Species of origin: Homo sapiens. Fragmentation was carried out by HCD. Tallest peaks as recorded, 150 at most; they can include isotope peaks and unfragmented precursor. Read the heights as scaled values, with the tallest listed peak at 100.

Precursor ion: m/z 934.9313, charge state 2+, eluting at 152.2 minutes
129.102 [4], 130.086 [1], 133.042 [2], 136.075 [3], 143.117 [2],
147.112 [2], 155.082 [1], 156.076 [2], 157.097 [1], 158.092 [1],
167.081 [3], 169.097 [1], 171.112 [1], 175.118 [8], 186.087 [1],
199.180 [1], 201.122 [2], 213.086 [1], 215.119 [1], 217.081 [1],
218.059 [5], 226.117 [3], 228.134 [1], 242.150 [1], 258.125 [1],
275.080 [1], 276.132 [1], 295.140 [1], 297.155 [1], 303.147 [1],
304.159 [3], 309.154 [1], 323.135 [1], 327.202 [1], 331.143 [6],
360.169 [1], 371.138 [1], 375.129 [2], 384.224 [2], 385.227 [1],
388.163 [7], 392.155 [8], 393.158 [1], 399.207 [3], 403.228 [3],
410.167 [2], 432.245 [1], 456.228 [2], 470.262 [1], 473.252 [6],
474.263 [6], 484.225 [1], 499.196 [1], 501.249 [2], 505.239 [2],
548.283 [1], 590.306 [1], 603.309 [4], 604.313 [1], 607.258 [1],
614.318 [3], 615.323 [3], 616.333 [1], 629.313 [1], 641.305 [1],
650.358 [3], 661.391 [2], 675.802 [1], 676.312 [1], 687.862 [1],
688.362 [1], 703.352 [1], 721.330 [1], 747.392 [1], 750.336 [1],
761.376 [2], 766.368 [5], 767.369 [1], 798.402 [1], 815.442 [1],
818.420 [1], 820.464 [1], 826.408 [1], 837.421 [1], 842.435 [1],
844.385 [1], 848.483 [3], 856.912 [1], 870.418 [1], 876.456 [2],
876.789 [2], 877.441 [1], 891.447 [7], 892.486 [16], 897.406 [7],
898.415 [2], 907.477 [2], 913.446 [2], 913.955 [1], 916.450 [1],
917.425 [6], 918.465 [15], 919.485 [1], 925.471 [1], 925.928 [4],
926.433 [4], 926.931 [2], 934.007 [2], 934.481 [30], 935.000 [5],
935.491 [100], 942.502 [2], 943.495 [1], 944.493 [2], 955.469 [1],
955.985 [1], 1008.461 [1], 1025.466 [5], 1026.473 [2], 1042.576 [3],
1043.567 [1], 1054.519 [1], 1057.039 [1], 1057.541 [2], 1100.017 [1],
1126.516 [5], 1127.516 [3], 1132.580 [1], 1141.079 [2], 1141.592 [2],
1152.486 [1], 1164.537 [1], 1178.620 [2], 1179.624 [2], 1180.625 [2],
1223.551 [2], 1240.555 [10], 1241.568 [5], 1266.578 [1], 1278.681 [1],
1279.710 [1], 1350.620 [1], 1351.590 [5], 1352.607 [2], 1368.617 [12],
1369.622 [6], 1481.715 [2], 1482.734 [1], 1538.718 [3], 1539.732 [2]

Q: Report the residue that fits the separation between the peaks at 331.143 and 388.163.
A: The gap equals 57.020 and corresponds to glycine (G), which has a residue mass of 57.021.

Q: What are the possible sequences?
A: C(+57.02)GLGIQNTQMYEAVER (confidence 0.99)

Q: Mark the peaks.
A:
133.04 → a1+
136.08 → Y immonium
143.12 → int GL-CO
158.09 → y1-NH3+
171.11 → int GL
175.12 → y1+
218.06 → b2+
228.13 → int GLG
242.15 → int IQ
303.15 → a3+
304.16 → y2+
331.14 → b3+
360.17 → a4+
388.16 → b4+
403.23 → y3+
473.25 → a5+
474.26 → y4+
501.25 → b5+
603.31 → y5+
604.31 → y5+ isotope
629.31 → b6+
675.80 → y11-H2O++
766.37 → y6+
767.37 → y6+ isotope
826.41 → y14++
844.39 → b8+
897.41 → y7+
898.42 → y7+ isotope
925.93 → p-H2O++
926.43 → p-H2O++ isotope
926.93 → p-H2O++ 2nd isotope
1025.47 → y8+
1026.47 → y8+ isotope
1126.52 → y9+
1127.52 → y9+ isotope
1240.56 → y10+
1241.57 → y10+ isotope
1350.62 → y11-H2O+
1351.59 → y11-NH3+
1368.62 → y11+
1369.62 → y11+ isotope
1481.72 → y12+
1538.72 → y13+
1539.73 → y13+ isotope

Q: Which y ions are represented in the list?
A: y1, y2, y3, y4, y5, y6, y7, y8, y9, y10, y11, y12, y13 and y14.

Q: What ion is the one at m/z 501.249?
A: Ion b5+ is the peak at m/z 501.249: the first 5 residues (CGLGI), charge 1+.

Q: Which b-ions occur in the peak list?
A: b2, b3, b4, b5, b6 and b8.

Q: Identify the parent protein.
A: cGMP-specific 3',5'-cyclic phosphodiesterase (PDE5A, O76074), residues 499 to 514.